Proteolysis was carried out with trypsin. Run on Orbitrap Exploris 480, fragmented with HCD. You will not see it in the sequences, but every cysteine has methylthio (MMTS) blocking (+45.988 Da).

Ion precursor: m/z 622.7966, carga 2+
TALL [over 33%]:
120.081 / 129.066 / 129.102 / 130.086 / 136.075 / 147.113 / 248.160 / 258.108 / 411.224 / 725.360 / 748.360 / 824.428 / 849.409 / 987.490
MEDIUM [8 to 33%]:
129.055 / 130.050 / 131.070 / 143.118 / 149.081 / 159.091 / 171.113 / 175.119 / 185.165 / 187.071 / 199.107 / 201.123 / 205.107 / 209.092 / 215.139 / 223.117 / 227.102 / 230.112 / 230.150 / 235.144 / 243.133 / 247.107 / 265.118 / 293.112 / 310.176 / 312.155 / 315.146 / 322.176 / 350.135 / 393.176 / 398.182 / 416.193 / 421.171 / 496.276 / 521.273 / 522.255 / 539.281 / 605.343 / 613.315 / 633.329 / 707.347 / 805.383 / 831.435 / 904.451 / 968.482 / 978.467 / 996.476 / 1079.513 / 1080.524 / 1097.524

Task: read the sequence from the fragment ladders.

The uncharged mass of the precursor at m/z 622.7966 (2+) is 1243.579 Da.

y ladder as read from the C-terminus, with water plus a proton (19.018) as the base:
y1 147.113: +128.095 = K
y2 310.176: +163.063 = Y
y3 411.224: +101.048 = T
y4 539.281: +128.057 = Q
y5 725.360: +186.079 = W
y6 824.428: +99.068 = V
y7 987.490: +163.062 = Y
Mass difference, last y ion to MH+: 257.10 = tentatively E + Q, order unknown

Reading from the N-terminal end, the b series starts at a proton (1.007):
b ion 129.066: +128.059 = tentatively Q, or A + G, order unknown
b ion 258.108: +129.042 = E
b ion 421.171: +163.063 = Y

What the steps support is <gap 128.059>EYVWQTYK; they leave the rest open.

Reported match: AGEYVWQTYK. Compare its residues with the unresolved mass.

Gap 128.059 -> AG (128.059)
Whole peptide: calculated 1243.587 Da, measured 1243.579.

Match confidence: 99%
Peak labels: 129.07 -> b2, 129.10 -> y1-H2O, 130.09 -> y1-NH3, 136.08 -> imm. Y, 147.11 -> y1, 159.09 -> imm. W, 187.07 -> internal-GE, 230.11 -> a3, 247.11 -> internal-TY-H2O, 258.11 -> b3, 265.12 -> internal-TY, 293.11 -> internal-EY, 310.18 -> y2, 315.15 -> internal-WQ, 350.14 -> internal-GEY, 393.18 -> a4, 398.18 -> internal-WQT-H2O, 411.22 -> y3, 416.19 -> internal-WQT, 421.17 -> b4, 521.27 -> y4-H2O, 522.26 -> y4-NH3, 539.28 -> y4, 707.35 -> y5-H2O, 725.36 -> y5, 824.43 -> y6, 987.49 -> y7